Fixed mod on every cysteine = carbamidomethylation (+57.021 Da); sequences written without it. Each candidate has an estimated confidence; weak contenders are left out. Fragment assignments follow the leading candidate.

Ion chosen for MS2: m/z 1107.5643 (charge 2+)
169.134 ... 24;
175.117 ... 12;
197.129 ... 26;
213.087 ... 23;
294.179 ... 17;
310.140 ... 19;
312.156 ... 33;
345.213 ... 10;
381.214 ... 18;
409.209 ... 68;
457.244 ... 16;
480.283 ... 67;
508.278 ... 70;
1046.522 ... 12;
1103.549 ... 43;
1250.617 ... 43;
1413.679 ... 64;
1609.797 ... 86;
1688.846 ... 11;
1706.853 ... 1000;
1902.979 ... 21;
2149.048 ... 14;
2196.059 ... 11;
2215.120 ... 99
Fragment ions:
175.12,y1+
1046.52,y12+
1103.55,y13+
1250.62,y14+
1413.68,y15+
1609.80,y17+
1706.85,y18+
1902.98,y20+
197.13,b2+
312.16,b3+
409.21,b4+
508.28,b5+
1688.85,y18-H2O+
169.13,a2+
381.21,a4+
480.28,a5+
213.09,internal PD
310.14,internal PDP
457.24,internal PPVY
Best candidate: VPDPVPPVYFGGSSAAAGEVAAR (0.90)
PTMs: none; Formula: C100H152N26O31; Precursor mass error: +1.1 ppm; Explained intensity: 92%; Cleavages seen: 10 of 22; Observed mass: 2213.114 Da; Order taken from the database: V1-P2, P7-V8, G12-A22

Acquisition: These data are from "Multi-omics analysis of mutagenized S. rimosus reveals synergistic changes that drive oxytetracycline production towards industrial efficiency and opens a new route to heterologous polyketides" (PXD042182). The sample originates from Streptomyces rimosus subsp. rimosus. Experimental condition: material: cells. The enzyme used for digestion was trypsin. Spectra from Q Exactive HF. Processing: isotope clusters collapsed and converted to charge 1; other peaks left as measured.